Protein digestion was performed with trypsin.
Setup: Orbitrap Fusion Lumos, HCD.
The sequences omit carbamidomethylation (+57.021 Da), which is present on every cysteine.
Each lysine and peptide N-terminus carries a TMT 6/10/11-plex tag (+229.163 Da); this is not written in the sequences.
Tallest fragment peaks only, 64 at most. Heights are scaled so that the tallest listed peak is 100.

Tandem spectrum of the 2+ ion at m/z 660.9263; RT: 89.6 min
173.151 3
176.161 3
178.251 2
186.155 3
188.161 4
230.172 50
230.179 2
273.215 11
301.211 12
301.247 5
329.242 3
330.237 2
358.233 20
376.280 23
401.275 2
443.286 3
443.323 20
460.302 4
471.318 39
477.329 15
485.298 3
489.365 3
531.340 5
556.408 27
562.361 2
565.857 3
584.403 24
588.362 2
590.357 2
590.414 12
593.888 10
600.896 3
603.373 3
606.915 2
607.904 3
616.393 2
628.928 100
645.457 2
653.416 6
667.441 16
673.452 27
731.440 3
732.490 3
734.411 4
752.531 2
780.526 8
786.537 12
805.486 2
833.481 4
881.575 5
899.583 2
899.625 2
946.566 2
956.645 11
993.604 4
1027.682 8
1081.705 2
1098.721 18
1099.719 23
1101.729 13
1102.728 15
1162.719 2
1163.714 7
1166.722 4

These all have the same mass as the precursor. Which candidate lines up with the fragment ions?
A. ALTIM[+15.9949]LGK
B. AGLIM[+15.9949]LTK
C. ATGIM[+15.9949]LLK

B fits best.

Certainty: 99%
Assigned peaks: y1 (376.280) | y2 (477.329) | y3 (590.414) | b1 (301.211) | b2 (358.233) | b3 (471.318) | b4 (584.403) | b5 (731.440) | y2-NH3 (460.302) | y4-CH4SO (673.452) | y5-CH4SO (786.537) | y6-CH4SO (899.625) | y7-CH4SO (956.645) | b5-CH4SO (667.441) | b6-CH4SO (780.526) | b7-CH4SO (881.575) | a1 (273.215) | a2 (330.237) | a3 (443.323) | a4 (556.408) | prec-CH4SO++ (628.928) | cleaved tag (230.172)